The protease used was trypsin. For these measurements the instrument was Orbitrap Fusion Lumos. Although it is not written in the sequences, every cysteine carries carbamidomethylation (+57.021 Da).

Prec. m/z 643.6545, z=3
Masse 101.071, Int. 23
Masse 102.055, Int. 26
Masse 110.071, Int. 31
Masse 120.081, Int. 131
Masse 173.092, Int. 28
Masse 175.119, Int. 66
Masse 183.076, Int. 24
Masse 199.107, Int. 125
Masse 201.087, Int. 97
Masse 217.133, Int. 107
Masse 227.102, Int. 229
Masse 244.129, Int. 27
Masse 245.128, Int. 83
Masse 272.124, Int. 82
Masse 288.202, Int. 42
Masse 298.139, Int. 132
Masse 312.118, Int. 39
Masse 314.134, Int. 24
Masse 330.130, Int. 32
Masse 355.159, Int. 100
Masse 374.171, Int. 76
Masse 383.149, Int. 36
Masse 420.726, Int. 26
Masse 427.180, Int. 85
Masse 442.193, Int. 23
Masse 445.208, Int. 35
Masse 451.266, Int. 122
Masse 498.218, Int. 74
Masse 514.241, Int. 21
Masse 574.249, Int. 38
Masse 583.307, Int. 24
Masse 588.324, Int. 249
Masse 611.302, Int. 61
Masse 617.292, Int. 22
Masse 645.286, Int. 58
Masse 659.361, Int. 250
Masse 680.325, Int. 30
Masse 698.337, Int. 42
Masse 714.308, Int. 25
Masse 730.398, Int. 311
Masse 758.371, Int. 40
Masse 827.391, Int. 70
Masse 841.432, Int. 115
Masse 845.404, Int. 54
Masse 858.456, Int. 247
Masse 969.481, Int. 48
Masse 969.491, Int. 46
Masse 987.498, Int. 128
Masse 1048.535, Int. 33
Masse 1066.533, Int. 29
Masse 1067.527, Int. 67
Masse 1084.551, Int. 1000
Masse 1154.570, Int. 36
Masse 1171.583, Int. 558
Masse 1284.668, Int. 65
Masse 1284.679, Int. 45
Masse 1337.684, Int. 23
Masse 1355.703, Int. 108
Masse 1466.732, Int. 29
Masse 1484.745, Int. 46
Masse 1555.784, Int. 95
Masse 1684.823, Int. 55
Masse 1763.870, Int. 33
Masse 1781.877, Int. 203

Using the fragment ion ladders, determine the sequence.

The precursor is at m/z 643.6545, its charge is 3+, and its neutral mass is 1927.942 Da.

y ions: C-terminus first, starting mass water plus a proton (19.018):
y1 175.119: +156.101 = R
y2 288.202: +113.083 = L/I
y3 451.266: +163.064 = Y
y4 588.324: +137.058 = H
y5 659.361: +71.037 = A
y6 730.398: +71.037 = A
y7 858.456: +128.058 = Q
y8 987.498: +129.042 = E
y9 1084.551: +97.053 = P
y10 1171.583: +87.032 = S
y11 1284.668: +113.085 = L/I
y12 1355.703: +71.035 = A
y13 1484.745: +129.042 = E
y14 1555.784: +71.039 = A
y15 1684.823: +129.039 = E
y16 1781.877: +97.054 = P
From the last y ion up to MH+: 147.07 = F

Here is the b series, read from the N-terminus and starting from a proton (1.007):
b2 245.128: +244.121 = possibly F + P, or L/I + M (order not shown)
b3 374.171: +129.043 = E
b4 445.208: +71.037 = A
b5 574.249: +129.041 = E
b6 645.286: +71.037 = A
b7 758.371: +113.085 = L/I
b8 845.404: +87.033 = S

The peptide assignment is FPEAEALSPEQAAHYLR, for which the calculated mass is 1927.943 Da. Caveat: nothing in these steps tells L from I.

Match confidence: secure
Fragment annotation:
ion	m/z
y1 +R	175.119
y2 +L	288.202
y3 +Y	451.266
y4 +H	588.324
y5 +A	659.361
y6 +A	730.398
y7 +Q	858.456
y8 +E	987.498
y9 +P	1084.551
y10 +S	1171.583
y11 +L	1284.668
y12 +A	1355.703
y13 +E	1484.745
y14 +A	1555.784
y15 +E	1684.823
y16 +P	1781.877
b2 +FP	245.128
b3 +E	374.171
b4 +A	445.208
b5 +E	574.249
b6 +A	645.286
b7 +L	758.371
b8 +S	845.404
y7-NH3	841.432
y8-H2O	969.491
y9-H2O	1066.533
y9-NH3	1067.527
y12-H2O	1337.684
y13-H2O	1466.732
y16-H2O	1763.870
b8-H2O	827.391
a2	217.133
a6	617.292
int EA-CO	173.092
int EA-H2O	183.076
int PE-CO	199.107
int EA	201.087
int PE	227.102
int AEA	272.124
int PEA	298.139
int EAE-H2O	312.118
int SPE	314.134
int EAE	330.130
int PEQ	355.159
int PEAE	427.180
int SPEQ	442.193
int PEAEA	498.218
int PEAEAL	611.302
imm. Q	101.071
imm. E	102.055
imm. H	110.071
imm. F	120.081